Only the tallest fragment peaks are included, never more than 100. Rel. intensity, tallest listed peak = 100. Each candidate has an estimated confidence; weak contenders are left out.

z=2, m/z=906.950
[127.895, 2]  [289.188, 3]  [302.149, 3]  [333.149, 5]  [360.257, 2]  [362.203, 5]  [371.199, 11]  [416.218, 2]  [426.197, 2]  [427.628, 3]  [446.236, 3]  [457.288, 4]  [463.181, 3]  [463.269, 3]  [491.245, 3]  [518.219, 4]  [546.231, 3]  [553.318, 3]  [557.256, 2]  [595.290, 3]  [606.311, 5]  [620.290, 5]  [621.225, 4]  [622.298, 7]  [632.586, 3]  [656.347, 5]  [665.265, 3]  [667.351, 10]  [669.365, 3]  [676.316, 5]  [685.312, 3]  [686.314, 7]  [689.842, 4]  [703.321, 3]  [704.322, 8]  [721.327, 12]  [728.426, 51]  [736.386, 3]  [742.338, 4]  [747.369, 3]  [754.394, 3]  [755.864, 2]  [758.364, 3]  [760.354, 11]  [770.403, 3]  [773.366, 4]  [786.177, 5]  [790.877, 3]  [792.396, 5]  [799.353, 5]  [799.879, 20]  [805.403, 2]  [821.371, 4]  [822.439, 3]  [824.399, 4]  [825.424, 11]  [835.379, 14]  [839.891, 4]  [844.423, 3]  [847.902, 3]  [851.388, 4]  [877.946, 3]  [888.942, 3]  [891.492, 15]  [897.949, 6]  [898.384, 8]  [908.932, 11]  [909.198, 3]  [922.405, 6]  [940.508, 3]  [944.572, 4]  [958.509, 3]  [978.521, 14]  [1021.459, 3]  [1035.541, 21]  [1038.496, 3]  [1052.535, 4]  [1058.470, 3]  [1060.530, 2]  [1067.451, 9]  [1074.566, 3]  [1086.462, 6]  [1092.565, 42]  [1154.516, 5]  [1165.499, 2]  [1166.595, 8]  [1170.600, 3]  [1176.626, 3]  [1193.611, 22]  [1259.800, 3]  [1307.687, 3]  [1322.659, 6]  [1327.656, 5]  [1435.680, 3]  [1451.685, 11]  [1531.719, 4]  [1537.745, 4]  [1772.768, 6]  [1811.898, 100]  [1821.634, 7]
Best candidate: TLFEETGGSYPELITR, 99%
PTMs: none
Molecular formula: C81H125N19O28
Monoisotopic mass: 1811.8941 Da
Matched intensity: 41%
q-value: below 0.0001
Residues the ladder does not order: T1-L2, P11-I14, T15-R16
Ions assigned: 362.203 is b3 | 491.245 is b4 | 620.290 is b5 | 703.321 is b6-H2O | 721.327 is b6 | 728.426 is y6 | 760.354 is b7-H2O | 790.877 is y14-H2O 2+ | 799.879 is y14 2+ | 835.379 is b8 | 847.902 is y15-NH3 2+ | 891.492 is y7 | 897.949 is precursor-H2O 2+ | 922.405 is b9 | 978.521 is y8 | 1035.541 is y9 | 1067.451 is b10-H2O | 1074.566 is y10-H2O | 1092.565 is y10 | 1193.611 is y11 | 1322.659 is y12 | 1451.685 is y13 | 1537.745 is b14

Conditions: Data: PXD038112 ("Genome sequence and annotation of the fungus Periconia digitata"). Sample from Periconia digitata. Mycelium ground in liquid nitrogen, sequential Tris/NaCl/urea/guanidine extraction, reduction, alkylation, trypsin digestion, C18 cleanup; nanoUHPLC timsTOF Pro PASEF DDA, Aurora C18 column, 57 min gradient. The sample: strain: Y3 (CNCM I-4278); material: mycelium. enzyme=trypsin. The spectra were recorded on timsTOF Pro.